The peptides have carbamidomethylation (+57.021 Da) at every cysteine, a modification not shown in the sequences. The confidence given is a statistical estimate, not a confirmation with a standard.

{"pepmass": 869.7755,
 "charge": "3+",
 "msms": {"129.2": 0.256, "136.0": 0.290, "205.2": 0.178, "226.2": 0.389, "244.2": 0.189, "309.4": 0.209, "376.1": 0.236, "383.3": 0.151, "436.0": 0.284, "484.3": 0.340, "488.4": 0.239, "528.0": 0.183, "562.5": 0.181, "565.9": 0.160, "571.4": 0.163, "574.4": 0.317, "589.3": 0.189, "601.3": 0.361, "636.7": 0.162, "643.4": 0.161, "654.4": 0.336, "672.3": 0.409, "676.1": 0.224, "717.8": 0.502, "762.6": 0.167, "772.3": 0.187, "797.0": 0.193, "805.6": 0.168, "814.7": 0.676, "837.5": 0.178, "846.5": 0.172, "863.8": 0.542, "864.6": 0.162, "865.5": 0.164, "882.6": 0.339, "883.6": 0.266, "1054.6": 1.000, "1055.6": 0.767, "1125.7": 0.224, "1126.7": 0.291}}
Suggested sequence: no peptide assigned
Measured neutral mass: 2606.305 Da

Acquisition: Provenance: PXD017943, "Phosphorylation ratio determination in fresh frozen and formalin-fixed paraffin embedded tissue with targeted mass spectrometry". Organism of origin: Homo sapiens. Sample details: material: formalin-fixed paraffin-embedded brain tissue; clinical group: glioblastoma multiforme. The mass spectrometer was Orbitrap Fusion Lumos. The fragment scans are low resolution (about ±0.5 m/z).